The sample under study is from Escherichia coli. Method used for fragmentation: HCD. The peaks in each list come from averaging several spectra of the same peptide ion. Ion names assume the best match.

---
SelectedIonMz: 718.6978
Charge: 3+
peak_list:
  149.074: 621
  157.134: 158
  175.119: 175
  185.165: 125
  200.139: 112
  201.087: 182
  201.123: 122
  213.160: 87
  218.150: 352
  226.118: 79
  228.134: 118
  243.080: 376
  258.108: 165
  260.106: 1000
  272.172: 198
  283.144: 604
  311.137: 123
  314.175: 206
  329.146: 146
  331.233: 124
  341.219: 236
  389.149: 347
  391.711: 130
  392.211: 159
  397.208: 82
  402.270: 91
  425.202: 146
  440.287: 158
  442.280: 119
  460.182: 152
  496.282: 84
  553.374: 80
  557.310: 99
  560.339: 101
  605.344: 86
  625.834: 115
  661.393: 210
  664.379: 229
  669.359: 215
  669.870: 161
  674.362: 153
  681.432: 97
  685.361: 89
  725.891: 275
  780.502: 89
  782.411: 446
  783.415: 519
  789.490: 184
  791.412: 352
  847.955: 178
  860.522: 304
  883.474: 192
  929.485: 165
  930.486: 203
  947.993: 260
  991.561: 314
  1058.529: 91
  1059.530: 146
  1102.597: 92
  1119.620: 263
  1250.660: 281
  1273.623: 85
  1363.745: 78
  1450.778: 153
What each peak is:
200.139: y2-H2O+
201.087: int EA
201.123: y2-NH3+
218.150: y2+
243.080: b2-NH3+
258.108: int QE
260.106: b2+
311.137: int QEA-H2O
314.175: int EAL
329.146: int QEA
331.233: y3+
389.149: b3+
402.270: y4+
460.182: b4+
496.282: y10++
560.339: y6+
625.834: y12++
661.393: y7+
725.891: y14++
782.411: y15-H2O++
789.490: y8+
791.412: y15++
847.955: y16++
860.522: y9+
883.474: y17++
947.993: y18++
991.561: y10+
1102.597: y11-NH3+
1119.620: y11+
1250.660: y12+
1363.745: y13+
1450.778: y14+
Shortlist:
#1 MQEALMSLMQMAKTSAALAK | firm, 99%
Molecular formula: C90H160N24O28S4
Matched intensity: 56%
Bond coverage: 16 of 19